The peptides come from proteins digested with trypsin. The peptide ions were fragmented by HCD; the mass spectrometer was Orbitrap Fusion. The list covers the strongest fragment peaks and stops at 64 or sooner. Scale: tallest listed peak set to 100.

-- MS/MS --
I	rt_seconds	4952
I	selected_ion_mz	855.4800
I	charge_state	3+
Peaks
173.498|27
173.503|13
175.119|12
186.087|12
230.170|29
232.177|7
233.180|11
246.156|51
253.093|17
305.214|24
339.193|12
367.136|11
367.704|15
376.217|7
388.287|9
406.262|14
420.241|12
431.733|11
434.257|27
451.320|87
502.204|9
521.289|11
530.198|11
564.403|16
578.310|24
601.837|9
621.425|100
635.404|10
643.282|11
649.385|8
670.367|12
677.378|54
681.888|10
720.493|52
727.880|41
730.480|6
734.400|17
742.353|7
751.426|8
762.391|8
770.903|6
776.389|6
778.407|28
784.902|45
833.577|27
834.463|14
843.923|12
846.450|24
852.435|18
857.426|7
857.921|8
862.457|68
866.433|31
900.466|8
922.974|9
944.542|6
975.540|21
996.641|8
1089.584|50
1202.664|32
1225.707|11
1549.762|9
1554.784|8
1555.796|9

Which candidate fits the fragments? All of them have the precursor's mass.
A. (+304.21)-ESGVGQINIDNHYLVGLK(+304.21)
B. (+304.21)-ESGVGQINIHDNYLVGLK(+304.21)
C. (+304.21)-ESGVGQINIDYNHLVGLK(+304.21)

Option B. b and y ions that find a matching peak: 20 for A, 23 for B and 18 for C.

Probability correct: 99%
Fragment ions:
* 621.425 = y3
* 451.320 = y1
* 862.457 = b6
* 677.378 = b4
* 720.493 = y4
* 1089.584 = b8
* 784.902 = b12 2+
* 727.880 = b11 2+
* 1202.664 = b9
* 866.433 = b13 2+
* 434.257 = b1
* 833.577 = y5
* 305.214 = intact tag
* 578.310 = b3
* 975.540 = b7
* 734.400 = b5
* 253.093 = internal HD
* 564.403 = y2
* 406.262 = a1
* 834.463 = a6
* 670.367 = b10 2+
* 186.087 = internal GQ
* 530.198 = internal HDNY
* 367.136 = internal HDN
* 521.289 = b2
* 1225.707 = y8
* 681.888 = y9 2+
* 922.974 = b14 2+
* 996.641 = y6
* 649.385 = a4
* 857.921 = b13-NH3 2+
* 857.426 = b13-H2O 2+
* 944.542 = y14 2+
* 776.389 = b12-NH3 2+